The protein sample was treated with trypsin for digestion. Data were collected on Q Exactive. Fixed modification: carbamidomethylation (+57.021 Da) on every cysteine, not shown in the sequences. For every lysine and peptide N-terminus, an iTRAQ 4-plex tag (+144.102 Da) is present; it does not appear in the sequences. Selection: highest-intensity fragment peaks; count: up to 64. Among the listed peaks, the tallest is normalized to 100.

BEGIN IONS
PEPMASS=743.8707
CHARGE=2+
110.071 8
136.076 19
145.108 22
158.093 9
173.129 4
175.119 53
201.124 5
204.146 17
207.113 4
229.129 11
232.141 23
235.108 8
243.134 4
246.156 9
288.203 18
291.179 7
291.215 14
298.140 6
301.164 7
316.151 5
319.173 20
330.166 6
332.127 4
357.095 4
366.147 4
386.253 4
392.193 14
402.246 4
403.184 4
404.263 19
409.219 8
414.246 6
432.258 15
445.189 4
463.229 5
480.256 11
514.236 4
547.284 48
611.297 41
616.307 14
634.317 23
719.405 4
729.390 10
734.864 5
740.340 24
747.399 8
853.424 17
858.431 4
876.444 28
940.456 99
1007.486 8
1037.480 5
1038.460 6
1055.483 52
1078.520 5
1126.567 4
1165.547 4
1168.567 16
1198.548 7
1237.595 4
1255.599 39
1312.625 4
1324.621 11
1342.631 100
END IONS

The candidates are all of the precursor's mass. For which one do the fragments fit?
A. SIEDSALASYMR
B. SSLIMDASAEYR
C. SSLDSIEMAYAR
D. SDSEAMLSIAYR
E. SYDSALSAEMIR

Final answer: C, SSLDSIEMAYAR. Totals of matched b and y ions: 4 for A, 8 for B, 21 for C, 6 for D and 5 for E.

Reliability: 99%
Peaks accounted for:
  136.076 immonium Y
  145.108 cleaved tag
  158.093 y1-NH3
  173.129 internal-SL-CO
  175.119 y1
  201.124 internal-SL
  204.146 a1
  207.113 internal-AY-CO
  229.129 y2-NH3
  232.141 b1
  235.108 internal-AY
  243.134 internal-IE
  246.156 y2
  291.179 a2
  298.140 internal-SLD-H2O
  301.164 b2-H2O
  316.151 internal-SLD
  319.173 b2
  330.166 internal-SIE
  332.127 internal-EMA
  366.147 internal-MAY
  392.193 y3-NH3
  403.184 internal-SLDS
  404.263 a3
  409.219 y3
  414.246 b3-H2O
  432.258 b3
  463.229 y4-NH3
  480.256 y4
  547.284 b4
  611.297 y5
  616.307 b5-H2O
  634.317 b5
  719.405 a6
  729.390 b6-H2O
  734.864 p-H2O++
  740.340 y6
  747.399 b6
  853.424 y7
  858.431 b7-H2O
  876.444 b7
  940.456 y8
  1007.486 b8
  1037.480 y9-H2O
  1038.460 y9-NH3
  1055.483 y9
  1078.520 b9
  1168.567 y10
  1237.595 y11-H2O
  1255.599 y11
  1312.625 b11